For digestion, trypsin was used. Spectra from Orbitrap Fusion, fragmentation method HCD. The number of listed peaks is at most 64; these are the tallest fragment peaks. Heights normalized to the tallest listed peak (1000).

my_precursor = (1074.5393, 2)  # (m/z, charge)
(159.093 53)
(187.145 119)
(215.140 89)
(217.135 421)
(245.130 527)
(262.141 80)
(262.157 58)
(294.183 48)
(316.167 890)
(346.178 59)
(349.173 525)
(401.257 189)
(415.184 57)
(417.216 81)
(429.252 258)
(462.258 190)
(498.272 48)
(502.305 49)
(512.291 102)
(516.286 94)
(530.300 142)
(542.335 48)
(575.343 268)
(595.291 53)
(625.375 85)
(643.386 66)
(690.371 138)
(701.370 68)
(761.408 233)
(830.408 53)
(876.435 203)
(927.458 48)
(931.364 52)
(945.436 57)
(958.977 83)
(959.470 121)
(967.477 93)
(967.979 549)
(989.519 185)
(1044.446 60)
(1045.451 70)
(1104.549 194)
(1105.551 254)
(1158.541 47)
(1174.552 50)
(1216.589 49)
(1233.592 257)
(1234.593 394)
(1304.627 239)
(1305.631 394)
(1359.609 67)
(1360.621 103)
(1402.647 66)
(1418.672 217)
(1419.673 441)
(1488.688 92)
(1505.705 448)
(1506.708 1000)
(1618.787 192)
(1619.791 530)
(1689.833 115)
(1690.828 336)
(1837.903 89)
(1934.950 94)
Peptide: LTPFALSNAEDLDADLISDK
ID confidence: 99%
Chemical formula: C94H150N22O35
Calculated monoisotopic mass: 2147.0634 Da
Bonds covered: 16 of 19
Observed mass: 2147.064 Da
Order taken from the database: L1-T2, P3-F4, D19-K20
Fragment matches: {"a2": 187.145, "b2": 215.140, "y2": 262.141, "b3-18": 294.183, "int. PFA": 316.167, "int. TPF": 346.178, "y3": 349.173, "int. DLDA": 415.184, "int. TPFA": 417.216, "int. PFAL": 429.252, "y4": 462.258, "a5": 502.305, "b5-18": 512.291, "int. PFALS": 516.286, "b5": 530.300, "y5": 575.343, "b6-18": 625.375, "b6": 643.386, "y6": 690.371, "y7": 761.408, "y8": 876.435, "y18(2+)": 967.477, "y9": 989.519, "y10": 1104.549, "y10+i": 1105.551, "y11": 1233.592, "y12": 1304.627, "y13": 1418.672, "y14-17": 1488.688, "y14": 1505.705, "y15": 1618.787, "y16": 1689.833}